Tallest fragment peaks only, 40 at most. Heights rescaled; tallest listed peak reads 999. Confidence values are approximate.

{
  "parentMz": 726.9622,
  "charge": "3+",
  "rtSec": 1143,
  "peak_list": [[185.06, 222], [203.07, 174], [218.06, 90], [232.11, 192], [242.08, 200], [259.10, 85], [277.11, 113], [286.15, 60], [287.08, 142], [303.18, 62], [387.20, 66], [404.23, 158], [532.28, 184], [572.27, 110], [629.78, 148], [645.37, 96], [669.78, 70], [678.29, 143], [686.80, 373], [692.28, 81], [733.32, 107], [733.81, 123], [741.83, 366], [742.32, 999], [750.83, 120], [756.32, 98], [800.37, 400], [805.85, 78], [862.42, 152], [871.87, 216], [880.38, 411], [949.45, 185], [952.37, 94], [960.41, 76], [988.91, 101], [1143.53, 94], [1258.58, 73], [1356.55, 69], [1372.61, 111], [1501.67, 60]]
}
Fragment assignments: 303.18 -> y2 +QR, 404.23 -> y3 +T, 532.28 -> y4 +Q, 645.37 -> y5 +I, 862.42 -> y7 +GC(cam), 949.45 -> y8 +S, 1143.53 -> y9 +H(cam), 572.27 -> y9²⁺, 629.78 -> y10²⁺ +D, 1372.61 -> y11 +N, 686.80 -> y11²⁺, 750.83 -> y12²⁺ +Q, 800.37 -> y13²⁺ +V, 880.38 -> y14²⁺ +C(cam), 960.41 -> y15²⁺ +C(cam), 988.91 -> y16²⁺ +G, 203.07 -> b2 +DS, 286.15 -> y2-NH3, 387.20 -> y3-NH3, 678.29 -> y11-NH3²⁺, 741.83 -> y12-H2O²⁺, 742.32 -> y12-NH3²⁺, 871.87 -> y14-NH3²⁺, 185.06 -> b2-H2O, 242.08 -> b3-H2O, 218.06 -> int. GC(cam)
First choice: DSGC(cam)C(cam)VQNDH(cam)SGC(cam)IQTQR [high, 90%]
Modifications: carbamidomethylation on C4, carbamidomethylation on C5, carbamidomethylation on H10 and carbamidomethylation on C13
Precursor error: +0.5 ppm
From protein: Inactive rhomboid protein 2 (RHBDF2, Q6PJF5)
Residues: 496-513
Taxon: Homo sapiens
Order not shown by the fragments: D1-S2, G12-C13, Q17-R18

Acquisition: The sample material stems from Homo sapiens. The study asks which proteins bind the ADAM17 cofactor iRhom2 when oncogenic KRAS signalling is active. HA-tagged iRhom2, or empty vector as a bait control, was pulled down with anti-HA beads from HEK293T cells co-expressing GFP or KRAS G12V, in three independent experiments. Sample conditions: material: cells (anti-HA immunoprecipitate); genotype: HA-iRhom2 wild type; treatment: KRAS G12V expression; medium: DMEM high glucose with 10% FBS; extract: anti-HA pull-down, on-bead tryptic digest. Protease for the digest: trypsin. Instrument: Q Exactive; fragmentation: HCD.